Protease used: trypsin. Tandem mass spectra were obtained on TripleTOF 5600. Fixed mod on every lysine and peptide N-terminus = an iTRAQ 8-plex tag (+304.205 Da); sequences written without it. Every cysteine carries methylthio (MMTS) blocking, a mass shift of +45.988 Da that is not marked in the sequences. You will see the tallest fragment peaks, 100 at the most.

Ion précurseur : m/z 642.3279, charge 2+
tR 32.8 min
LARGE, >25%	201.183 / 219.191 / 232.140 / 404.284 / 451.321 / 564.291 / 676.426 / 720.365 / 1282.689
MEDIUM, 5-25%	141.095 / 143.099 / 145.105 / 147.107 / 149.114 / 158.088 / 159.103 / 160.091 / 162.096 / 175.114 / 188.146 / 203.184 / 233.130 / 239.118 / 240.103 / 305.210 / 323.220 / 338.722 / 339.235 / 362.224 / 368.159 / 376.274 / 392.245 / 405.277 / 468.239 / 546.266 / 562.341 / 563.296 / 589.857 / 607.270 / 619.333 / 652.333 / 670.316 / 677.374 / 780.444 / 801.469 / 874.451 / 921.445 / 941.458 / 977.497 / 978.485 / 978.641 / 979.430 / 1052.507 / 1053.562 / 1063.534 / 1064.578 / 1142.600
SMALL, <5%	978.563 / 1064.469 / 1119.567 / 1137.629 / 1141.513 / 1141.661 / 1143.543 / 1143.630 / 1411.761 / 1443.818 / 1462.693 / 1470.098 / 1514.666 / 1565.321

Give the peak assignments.
232.140: y2 | 720.365: y6 | 392.245: b1 | 564.291: b3 | 677.374: b4 | 1052.507: b7 | 305.210: intact tag

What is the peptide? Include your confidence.
SGDLPYDGR
Est. probability: 0.95